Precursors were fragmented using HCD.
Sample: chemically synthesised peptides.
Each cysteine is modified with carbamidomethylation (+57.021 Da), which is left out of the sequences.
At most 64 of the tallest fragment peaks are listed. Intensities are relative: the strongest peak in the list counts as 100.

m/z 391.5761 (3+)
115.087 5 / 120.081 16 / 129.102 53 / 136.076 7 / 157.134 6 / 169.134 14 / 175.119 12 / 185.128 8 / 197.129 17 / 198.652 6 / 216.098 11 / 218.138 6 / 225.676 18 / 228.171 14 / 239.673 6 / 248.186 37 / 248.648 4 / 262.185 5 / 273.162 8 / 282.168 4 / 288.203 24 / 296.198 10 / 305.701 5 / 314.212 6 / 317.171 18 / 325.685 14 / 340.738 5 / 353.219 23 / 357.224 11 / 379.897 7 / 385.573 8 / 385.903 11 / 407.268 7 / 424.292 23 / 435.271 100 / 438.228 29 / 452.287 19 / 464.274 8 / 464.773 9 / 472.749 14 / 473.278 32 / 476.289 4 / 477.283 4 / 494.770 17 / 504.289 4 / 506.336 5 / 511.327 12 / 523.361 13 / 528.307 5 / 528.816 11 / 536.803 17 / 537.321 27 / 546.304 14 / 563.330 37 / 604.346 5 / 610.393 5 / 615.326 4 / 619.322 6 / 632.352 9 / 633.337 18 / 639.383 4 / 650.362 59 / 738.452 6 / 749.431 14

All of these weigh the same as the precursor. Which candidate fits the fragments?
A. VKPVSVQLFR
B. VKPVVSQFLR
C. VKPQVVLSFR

B

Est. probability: 99%
Annotated peaks: 120.08 -> imm F; 169.13 -> int. PV-28; 175.12 -> y1; 197.13 -> int. PV; 216.10 -> int. SQ; 218.14 -> y3^2; 228.17 -> b2; 262.19 -> b5^2; 282.17 -> y4^2; 288.20 -> y2; 296.20 -> int. PVV; 305.70 -> b6^2; 317.17 -> y5-17^2; 325.69 -> y5^2; 385.57 -> precursor-18^3; 385.90 -> precursor-17^3; 407.27 -> b4-17; 424.29 -> b4; 435.27 -> y3; 464.27 -> y8-18^2; 464.77 -> y8-18^2+i; 473.28 -> y8^2; 506.34 -> b5-17; 523.36 -> b5; 528.82 -> y9-17^2; 537.32 -> y9^2; 546.30 -> y4-17; 563.33 -> y4; 610.39 -> b6; 632.35 -> y5-18; 633.34 -> y5-17; 650.36 -> y5; 738.45 -> b7; 749.43 -> y6